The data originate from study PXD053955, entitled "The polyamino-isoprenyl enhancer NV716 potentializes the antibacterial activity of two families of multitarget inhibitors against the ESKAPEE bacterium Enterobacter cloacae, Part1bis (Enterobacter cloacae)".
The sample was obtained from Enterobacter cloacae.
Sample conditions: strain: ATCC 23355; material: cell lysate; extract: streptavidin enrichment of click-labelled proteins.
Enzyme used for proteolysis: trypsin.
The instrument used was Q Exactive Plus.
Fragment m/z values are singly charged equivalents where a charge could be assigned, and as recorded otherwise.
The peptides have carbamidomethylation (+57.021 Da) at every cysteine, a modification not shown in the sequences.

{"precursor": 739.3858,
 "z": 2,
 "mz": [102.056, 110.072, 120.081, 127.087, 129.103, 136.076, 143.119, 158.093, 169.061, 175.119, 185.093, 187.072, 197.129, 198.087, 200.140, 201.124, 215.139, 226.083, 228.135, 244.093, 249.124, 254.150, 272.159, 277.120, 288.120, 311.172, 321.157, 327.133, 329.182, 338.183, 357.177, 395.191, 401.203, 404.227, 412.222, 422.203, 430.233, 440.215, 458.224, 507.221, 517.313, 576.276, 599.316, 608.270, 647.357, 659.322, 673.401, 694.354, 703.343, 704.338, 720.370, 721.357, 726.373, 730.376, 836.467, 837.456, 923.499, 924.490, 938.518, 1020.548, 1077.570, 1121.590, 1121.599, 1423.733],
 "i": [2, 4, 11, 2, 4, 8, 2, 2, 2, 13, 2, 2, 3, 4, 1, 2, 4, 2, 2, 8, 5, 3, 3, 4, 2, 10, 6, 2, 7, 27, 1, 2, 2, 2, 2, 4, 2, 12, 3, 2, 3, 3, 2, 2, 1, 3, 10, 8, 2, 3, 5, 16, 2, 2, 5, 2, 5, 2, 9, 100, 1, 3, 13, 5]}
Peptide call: EGGLTPSYGVLSAAR (almost certain)
Elemental formula: C64H104N18O22
Monoisotopic mass: 1476.7573 Da
Precursor error: -0.1 ppm
Cleavages seen: 10 of 14
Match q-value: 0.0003
Protein match: PF03932 family protein CutC (cutC, A0A7H8UFG7)
Neutral mass: 1476.757 Da
Peak annotations:
| m/z | ion |
|---|---|
| 1020.548 | y10 |
| 1121.599 | y11 |
| 175.119 | y1 |
| 440.215 | b5-H2O |
| 673.401 | y7 |
| 136.076 | Y immonium |
| 244.093 | b3 |
| 329.182 | a4 |
| 836.467 | y8 |
| 923.499 | y9 |
| 215.139 | internal-LT |
| 517.313 | y5 |
| 272.159 | internal-GLT |
| 254.150 | internal-GLT-H2O |
| 197.129 | internal-LT-H2O |
| 458.224 | b5 |
| 158.093 | y1-NH3 |
| 404.227 | y4 |
| 169.061 | b2-H2O |
| 430.233 | a5 |
| 228.135 | internal-GGL |
| 185.093 | internal-PS |
| 187.072 | b2 |
| 226.083 | b3-H2O |
| 201.124 | internal-LS |
| 102.056 | a1 |
| 730.376 | precursor-H2O^2+ |
| 357.177 | b4 |